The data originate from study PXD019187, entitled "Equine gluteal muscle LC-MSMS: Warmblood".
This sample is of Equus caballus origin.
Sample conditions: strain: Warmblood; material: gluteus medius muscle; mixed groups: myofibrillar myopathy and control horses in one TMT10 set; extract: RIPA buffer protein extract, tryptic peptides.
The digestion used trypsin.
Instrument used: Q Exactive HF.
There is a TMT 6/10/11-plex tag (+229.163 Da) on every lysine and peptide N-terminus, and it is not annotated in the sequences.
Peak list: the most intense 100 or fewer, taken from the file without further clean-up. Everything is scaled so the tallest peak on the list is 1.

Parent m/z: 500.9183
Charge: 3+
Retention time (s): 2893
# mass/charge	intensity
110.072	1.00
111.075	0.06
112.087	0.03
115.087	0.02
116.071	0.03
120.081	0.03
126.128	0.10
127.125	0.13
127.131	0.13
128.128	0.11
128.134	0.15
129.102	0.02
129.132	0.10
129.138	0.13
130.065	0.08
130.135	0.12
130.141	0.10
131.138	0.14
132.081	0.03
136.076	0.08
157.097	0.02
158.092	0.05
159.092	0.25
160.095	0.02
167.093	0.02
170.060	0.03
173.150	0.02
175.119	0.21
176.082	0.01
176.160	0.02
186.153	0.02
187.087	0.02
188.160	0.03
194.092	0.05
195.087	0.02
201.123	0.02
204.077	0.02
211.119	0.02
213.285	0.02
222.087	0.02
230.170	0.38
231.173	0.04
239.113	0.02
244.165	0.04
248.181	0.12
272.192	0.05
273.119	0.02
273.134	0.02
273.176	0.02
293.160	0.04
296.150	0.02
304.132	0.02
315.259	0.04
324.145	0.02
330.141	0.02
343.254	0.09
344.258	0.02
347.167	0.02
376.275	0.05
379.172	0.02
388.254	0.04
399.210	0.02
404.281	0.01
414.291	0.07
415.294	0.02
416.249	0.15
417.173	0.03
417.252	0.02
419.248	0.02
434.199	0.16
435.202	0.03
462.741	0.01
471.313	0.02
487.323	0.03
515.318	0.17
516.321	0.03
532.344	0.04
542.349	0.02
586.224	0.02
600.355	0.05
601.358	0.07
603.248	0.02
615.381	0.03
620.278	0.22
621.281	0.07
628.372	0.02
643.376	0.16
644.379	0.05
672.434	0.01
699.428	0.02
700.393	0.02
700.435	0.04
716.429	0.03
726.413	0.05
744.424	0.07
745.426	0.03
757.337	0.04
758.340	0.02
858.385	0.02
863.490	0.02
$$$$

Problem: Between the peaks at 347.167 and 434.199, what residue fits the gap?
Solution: A difference of 87.032 is observed; it matches serine (S), residue mass 87.032.

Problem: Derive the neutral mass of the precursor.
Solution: 1499.733 Da. Working: subtract the proton mass 1.00728 from the m/z, then multiply by 3.

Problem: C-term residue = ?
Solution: Arginine (R).

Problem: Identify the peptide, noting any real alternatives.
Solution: WVQTHWSGDR [firm, 99%]

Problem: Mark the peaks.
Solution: 110.07 (immonium H), 111.08 (immonium H isotope), 112.09 (immonium R-NH3), 126.13 (tag reporter), 127.13 (tag reporter), 127.13 (tag reporter), 128.13 (tag reporter), 128.13 (tag reporter), 129.13 (tag reporter), 129.14 (tag reporter), 130.14 (tag reporter), 130.14 (tag reporter), 131.14 (tag reporter), 158.09 (y1-NH3), 159.09 (immonium W), 160.10 (immonium W isotope), 175.12 (y1), 211.12 (TH-CO internal), 230.17 (tag ion), 231.17 (tag ion isotope), 239.11 (TH internal), 273.12 (y2-NH3), 296.15 (HW-CO internal), 324.15 (HW internal), 330.14 (y3-NH3), 347.17 (y3), 379.17 (y6++), 388.25 (a1), 416.25 (b1), 417.17 (y4-NH3), 417.25 (b1 isotope), 434.20 (y4), 435.20 (y4 isotope), 487.32 (a2), 515.32 (b2), 516.32 (b2 isotope), 603.25 (y5-NH3), 615.38 (a3), 620.28 (y5), 621.28 (y5 isotope), 643.38 (b3), 644.38 (b3 isotope), 716.43 (a4), 726.41 (b4-H2O), 744.42 (b4), 745.43 (b4 isotope), 757.34 (y6), 758.34 (y6 isotope), 858.39 (y7)